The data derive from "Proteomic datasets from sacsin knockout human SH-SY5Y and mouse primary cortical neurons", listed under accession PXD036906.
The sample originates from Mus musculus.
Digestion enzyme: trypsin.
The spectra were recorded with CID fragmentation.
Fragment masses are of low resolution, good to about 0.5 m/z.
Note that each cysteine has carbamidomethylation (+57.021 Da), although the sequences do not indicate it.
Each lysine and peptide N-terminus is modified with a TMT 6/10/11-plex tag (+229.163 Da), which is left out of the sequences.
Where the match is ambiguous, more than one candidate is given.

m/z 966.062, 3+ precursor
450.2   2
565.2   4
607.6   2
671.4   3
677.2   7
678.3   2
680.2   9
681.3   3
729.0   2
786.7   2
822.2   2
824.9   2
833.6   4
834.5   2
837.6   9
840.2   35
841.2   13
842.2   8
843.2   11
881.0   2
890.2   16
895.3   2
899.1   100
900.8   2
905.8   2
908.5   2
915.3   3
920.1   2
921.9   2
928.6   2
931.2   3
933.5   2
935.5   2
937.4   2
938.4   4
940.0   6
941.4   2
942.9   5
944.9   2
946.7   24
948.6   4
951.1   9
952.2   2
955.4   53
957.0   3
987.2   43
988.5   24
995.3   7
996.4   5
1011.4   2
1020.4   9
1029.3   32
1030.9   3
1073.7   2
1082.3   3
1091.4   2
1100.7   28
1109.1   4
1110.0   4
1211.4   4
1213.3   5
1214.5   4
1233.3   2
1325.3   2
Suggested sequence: SCSLCGTSENDDQLLFCDDCDR
Confidence: 99%
Also possible: n/a
Formula: C110[13C]4H179N32[15N]O47S4
Intensity explained: 69%
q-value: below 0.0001
Protein: Zinc finger protein neuro-d4 (Dpf1, Q9QX66)
Protein's organism: Mus musculus
Measured neutral mass: 2895.164 Da
Peak annotations: 565.2 (y4), 680.2 (y5), 840.2 (y6), 987.2 (y7), 1213.3 (y9), 671.4 (y10 2+), 729.0 (y11 2+), 843.2 (y13 2+), 951.1 (y15 2+), 677.2 (b4), 995.3 (b7), 1211.4 (b9), 899.1 (b14 2+), 955.4 (b15 2+), 1029.3 (b16 2+), 1109.1 (b17 2+), 946.7 (b15-H2O 2+ or b15-NH3 2+), 1020.4 (b16-H2O 2+ or b16-NH3 2+), 678.3 (b4 iso1), 681.3 (y5 iso1), 841.2 (y6 iso1), 996.4 (b7 iso1), 1214.5 (y9 iso1)